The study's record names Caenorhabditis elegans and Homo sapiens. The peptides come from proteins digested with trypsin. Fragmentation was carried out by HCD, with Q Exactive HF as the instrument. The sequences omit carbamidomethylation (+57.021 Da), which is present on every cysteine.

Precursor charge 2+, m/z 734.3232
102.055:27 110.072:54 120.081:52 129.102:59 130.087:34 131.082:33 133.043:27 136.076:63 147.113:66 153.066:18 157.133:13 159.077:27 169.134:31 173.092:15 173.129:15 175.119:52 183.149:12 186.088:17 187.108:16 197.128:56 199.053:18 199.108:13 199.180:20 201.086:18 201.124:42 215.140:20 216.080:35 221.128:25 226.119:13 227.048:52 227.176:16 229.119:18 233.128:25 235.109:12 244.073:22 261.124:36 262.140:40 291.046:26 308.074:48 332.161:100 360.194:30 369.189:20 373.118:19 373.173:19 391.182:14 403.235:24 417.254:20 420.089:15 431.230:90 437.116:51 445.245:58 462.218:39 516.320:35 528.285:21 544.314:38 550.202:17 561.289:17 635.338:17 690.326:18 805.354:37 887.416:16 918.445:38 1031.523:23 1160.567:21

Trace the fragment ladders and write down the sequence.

The 2+ precursor ion, m/z 734.3232, has neutral mass 1466.632 Da.

y ions: C-terminus first, starting mass water plus a proton (19.018):
y1 147.113: +128.095 = K
y2 262.140: +115.027 = D
y3 391.182: +129.042 = E
y4 462.218: +71.036 = A
y5 561.289: +99.071 = V
y6 690.326: +129.037 = E
y7 805.354: +115.028 = D
y8 918.445: +113.091 = L/I
y9 1031.523: +113.078 = L/I
y10 1160.567: +129.044 = E
From the final y ion to the whole peptide (MH+): 307.07 = a gap, perhaps C(+57.02) + M(+15.99)

Stepping through the b ions from the N-terminus, beginning from a proton (1.007):
b2 308.074: +307.067 = a gap, perhaps C(+57.02) + M(+15.99)
b3 437.116: +129.042 = E
b4 550.202: +113.086 = L/I

The steps fix [307.067 Da]ELLDEVAEDK, where a mass stands for residues that they leave open. Any L could be I.

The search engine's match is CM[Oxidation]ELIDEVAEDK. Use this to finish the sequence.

- C[Carbamidomethyl]M[Oxidation]: calculated 307.066, observed 307.067
Total: 1466.627 Da calculated, 1466.632 Da from the precursor.

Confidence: 0.99
Matched peaks:
- imm E, 102.055
- y(1)-H2O, 129.102
- y(1)-NH3, 130.087
- a(1), 133.043
- y(1), 147.113
- b(2)-CH4SO, 244.073
- y(2), 262.140
- b(2), 308.074
- b(3)-CH4SO, 373.118
- y(3)-H2O, 373.173
- y(3), 391.182
- b(3), 437.116
- y(4), 462.218
- b(4), 550.202
- y(5), 561.289
- y(6), 690.326
- y(7), 805.354
- y(8), 918.445
- y(9), 1031.523
- y(10), 1160.567